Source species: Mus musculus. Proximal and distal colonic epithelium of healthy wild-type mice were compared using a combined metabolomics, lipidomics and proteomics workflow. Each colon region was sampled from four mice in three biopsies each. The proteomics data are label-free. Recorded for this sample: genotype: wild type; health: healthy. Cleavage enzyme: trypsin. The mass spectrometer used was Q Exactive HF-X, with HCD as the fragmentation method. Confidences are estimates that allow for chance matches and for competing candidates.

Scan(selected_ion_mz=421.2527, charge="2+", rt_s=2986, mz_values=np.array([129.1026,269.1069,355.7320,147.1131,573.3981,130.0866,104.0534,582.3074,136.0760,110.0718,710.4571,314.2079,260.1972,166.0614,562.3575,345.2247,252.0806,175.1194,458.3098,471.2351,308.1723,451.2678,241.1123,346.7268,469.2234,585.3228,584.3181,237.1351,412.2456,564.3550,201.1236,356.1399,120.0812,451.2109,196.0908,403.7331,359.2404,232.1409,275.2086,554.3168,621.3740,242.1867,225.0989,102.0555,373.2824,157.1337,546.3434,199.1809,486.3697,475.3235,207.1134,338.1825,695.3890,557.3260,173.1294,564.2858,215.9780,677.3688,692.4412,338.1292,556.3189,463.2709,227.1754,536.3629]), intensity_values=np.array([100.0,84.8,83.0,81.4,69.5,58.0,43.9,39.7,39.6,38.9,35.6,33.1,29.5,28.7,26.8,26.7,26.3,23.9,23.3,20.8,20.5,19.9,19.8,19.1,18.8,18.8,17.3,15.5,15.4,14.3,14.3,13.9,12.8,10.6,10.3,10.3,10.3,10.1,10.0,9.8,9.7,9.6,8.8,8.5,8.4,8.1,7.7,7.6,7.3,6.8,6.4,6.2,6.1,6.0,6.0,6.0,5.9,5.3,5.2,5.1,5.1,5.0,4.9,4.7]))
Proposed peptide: MHSLLIK - 0.99
PTMs: none
Calculated mass: 840.4891 Da
Share of listed intensity explained: 67%
Bonds covered: 6 of 6
Protein: Coatomer subunit alpha (Copa, Q8CIE6)
Location: 432-438
Neutral mass: 840.491 Da
What each peak is: 104.0534 [Imm-M], 110.0718 [Imm-H], 129.1026 [y1-18], 130.0866 [y1-17], 147.1131 [y1], 173.1294 [internal SL-28], 199.1809 [internal LL-28], 201.1236 [internal SL], 225.0989 [internal HS], 227.1754 [internal LL], 241.1123 [a2], 242.1867 [y2-18], 260.1972 [y2], 269.1069 [b2], 314.2079 [internal SLL], 338.1292 [b3-18], 338.1825 [internal HSL], 346.7268 [y6-18^2+], 355.7320 [y6^2+], 356.1399 [b3], 373.2824 [y3], 412.2456 [precursor-18^2+], 451.2109 [b4-18], 451.2678 [internal HSLL], 469.2234 [b4], 486.3697 [y4], 554.3168 [a5], 573.3981 [y5], 582.3074 [b5], 692.4412 [y6-18], 695.3890 [b6], 710.4571 [y6]
Looks chimeric with: VHAYIISSLKK, charge 3, m/z 420.26; its peaks: 237.1351 [b2], 275.2086 [y2], 308.1723 [b3], 471.2351 [b4], 475.3235 [y4], 562.3575 [y5], 584.3181 [b5]